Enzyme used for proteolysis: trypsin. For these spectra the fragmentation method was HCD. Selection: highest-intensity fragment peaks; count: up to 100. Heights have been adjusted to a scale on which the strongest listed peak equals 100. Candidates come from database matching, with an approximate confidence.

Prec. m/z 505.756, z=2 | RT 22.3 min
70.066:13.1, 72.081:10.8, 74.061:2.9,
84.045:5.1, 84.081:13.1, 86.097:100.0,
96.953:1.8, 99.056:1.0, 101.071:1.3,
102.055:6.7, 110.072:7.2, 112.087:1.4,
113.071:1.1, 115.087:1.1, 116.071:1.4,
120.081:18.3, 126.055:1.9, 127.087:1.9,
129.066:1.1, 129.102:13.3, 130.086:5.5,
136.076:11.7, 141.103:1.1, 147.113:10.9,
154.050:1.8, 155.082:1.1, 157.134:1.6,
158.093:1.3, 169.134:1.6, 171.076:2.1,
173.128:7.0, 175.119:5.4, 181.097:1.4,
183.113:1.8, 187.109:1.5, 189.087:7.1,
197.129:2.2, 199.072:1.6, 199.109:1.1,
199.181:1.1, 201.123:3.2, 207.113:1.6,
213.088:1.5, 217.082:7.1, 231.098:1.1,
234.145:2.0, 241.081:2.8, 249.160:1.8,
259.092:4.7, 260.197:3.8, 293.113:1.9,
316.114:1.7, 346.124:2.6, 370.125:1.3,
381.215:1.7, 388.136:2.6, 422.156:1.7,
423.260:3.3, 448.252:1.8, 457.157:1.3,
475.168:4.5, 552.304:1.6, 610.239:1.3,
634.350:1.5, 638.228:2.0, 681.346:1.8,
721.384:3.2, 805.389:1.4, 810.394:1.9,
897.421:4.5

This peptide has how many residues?
A total of 8 residues.

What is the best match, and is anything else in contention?
ISEEEYIK
Probability: 99%

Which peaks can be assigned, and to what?
84.05 (immonium E-H2O) | 84.08 (immonium K-NH3) | 86.10 (immonium L/I) | 102.06 (immonium E) | 129.10 (y1-H2O) | 130.09 (y1-NH3) | 136.08 (immonium Y) | 147.11 (y1) | 173.13 (a2) | 183.11 (b2-H2O) | 189.09 (int. SE-CO) | 199.07 (int. SE-H2O) | 201.12 (b2) | 217.08 (int. SE) | 231.10 (int. EE-CO) | 241.08 (int. EE-H2O) | 259.09 (int. EE) | 260.20 (y2) | 293.11 (int. EY) | 346.12 (int. SEE) | 370.13 (int. EEE-H2O) | 388.14 (int. EEE) | 422.16 (int. EEY) | 423.26 (y3) | 475.17 (int. SEEE) | 552.30 (y4) | 681.35 (y5) | 810.39 (y6) | 897.42 (y7)

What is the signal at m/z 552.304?
m/z 552.304 is labelled y4, which refers to the last 4 residues (EYIK), charge 1+.